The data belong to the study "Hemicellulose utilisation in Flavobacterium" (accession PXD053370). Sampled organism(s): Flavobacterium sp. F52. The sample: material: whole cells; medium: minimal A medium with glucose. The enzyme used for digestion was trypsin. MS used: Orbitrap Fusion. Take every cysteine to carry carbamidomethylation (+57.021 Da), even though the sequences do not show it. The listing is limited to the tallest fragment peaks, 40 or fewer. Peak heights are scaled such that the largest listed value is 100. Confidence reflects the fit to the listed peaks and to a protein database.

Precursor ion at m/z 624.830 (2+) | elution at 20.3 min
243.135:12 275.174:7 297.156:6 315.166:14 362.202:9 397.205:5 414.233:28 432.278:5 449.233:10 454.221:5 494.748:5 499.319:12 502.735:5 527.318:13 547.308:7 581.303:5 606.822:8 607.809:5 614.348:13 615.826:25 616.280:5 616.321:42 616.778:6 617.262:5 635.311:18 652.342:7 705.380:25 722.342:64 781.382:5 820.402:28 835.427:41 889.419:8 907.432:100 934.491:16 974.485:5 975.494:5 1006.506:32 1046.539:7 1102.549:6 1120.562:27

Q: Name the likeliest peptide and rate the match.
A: KGEVISWSSAGK
Reliability: very high, 99%

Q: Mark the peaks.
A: 275.174 = y3 | 297.156 = b3-H2O | 315.166 = b3 | 362.202 = y4 | 397.205 = b4-NH3 | 414.233 = b4 | 449.233 = y5 | 499.319 = a5 | 527.318 = b5 | 614.348 = b6 | 615.826 = prec-H2O^2+ | 616.321 = prec-NH3^2+ | 635.311 = y6 | 722.342 = y7 | 835.427 = y8 | 934.491 = y9 | 974.485 = b9 | 975.494 = b9 isotope | 1102.549 = b11 | 1120.562 = y11

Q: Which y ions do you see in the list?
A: y3, y4, y5, y6, y7, y8, y9 and y11.

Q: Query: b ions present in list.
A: b3, b4, b5, b6, b9 and b11.

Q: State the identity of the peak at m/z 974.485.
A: The peak at m/z 974.485 belongs to b9, i.e. the first 9 residues (KGEVISWSS), charge 1+.

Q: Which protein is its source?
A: Small ribosomal subunit protein uS11 (rpsK, A0A1G5J9A0, Flavobacterium anhuiense), residues 36 to 47.